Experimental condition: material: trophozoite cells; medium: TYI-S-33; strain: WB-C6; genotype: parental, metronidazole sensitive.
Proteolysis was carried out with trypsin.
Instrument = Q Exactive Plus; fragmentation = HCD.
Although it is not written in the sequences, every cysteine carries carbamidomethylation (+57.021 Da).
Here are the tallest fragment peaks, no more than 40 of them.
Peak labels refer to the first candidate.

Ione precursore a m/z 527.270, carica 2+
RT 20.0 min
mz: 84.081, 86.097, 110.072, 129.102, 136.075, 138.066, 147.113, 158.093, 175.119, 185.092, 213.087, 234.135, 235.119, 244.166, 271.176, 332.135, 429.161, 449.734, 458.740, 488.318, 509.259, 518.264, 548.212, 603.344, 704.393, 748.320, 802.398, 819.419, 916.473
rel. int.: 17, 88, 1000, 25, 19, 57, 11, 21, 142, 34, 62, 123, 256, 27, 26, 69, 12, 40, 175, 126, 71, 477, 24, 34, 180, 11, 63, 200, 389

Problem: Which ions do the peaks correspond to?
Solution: {"imm. H": 110.072, "precursor-H2O++": 518.264, "y8": 916.473, "b2": 235.119, "y7": 819.419, "y6": 704.393, "y8++": 458.740, "y1": 175.119, "y4": 488.318, "imm. L/I": 86.097, "b3-H2O": 332.135, "y7-NH3": 802.398, "internal PD": 213.087, "y8-H2O++": 449.734, "internal PD-CO": 185.092, "y5": 603.344, "y2-NH3": 271.176, "b5-H2O": 548.212, "y1-NH3": 158.093, "internal PDTD": 429.161, "b7-H2O": 748.320}

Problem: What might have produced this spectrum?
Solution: HPDTDTVIR 0.99

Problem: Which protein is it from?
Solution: Alpha-7.1 giardin (GL50803_00103373, E2RTP6, Giardia intestinalis), residues 261 to 269 (not unique: other genes encoding it, 2).

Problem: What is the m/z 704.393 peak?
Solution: m/z 704.393 is labelled y6, which refers to the last 6 residues (TDTVIR), charge 1+.

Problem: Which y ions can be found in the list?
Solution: y1, y4, y5, y6, y7 and y8.

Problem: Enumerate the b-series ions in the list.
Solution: b2.